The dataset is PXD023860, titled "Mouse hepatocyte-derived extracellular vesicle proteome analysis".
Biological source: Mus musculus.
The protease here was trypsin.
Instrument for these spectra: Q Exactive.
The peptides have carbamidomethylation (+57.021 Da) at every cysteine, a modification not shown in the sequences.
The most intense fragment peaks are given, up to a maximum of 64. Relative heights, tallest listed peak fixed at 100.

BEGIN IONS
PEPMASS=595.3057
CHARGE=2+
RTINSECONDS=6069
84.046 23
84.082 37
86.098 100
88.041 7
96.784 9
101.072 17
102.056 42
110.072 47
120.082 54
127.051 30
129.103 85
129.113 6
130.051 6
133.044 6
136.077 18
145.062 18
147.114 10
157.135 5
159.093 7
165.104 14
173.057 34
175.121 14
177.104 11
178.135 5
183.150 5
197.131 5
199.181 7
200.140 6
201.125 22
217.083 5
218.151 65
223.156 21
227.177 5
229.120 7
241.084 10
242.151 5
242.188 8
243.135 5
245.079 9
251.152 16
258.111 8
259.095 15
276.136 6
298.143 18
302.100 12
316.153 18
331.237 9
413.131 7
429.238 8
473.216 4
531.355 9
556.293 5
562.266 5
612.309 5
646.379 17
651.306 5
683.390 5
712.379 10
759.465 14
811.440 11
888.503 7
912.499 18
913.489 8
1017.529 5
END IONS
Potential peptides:
#1 GDEELDSLIKA (prob. 99%)
Modifications: none; Chemical formula: C50H84N12O21; Error: +7.9 ppm; Matched intensity: 46%; Bonds covered: 7 of 10; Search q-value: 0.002; Precursor neutral mass: 1188.597 Da; Peptide ends: one end was not made by the enzyme
Annotation: Imm-L/I = 86.098 | y2+ = 218.151 | Imm-E = 102.056 | Imm-K-NH3 = 84.082 | b2+ = 173.057 | Imm-E-H2O = 84.046 | y2-NH3+ = 201.125 | a2+ = 145.062 | internal LDS-H2O = 298.143 | internal LDS = 316.153 | y6+ = 646.379 | y7+ = 759.465 | b3+ = 302.100 | y5+ = 531.355 | y3+ = 331.237 | internal LDSL = 429.238 | y8+ = 888.503 | b4-H2O+ = 413.131 | Imm-D = 88.041 | y2-H2O+ = 200.140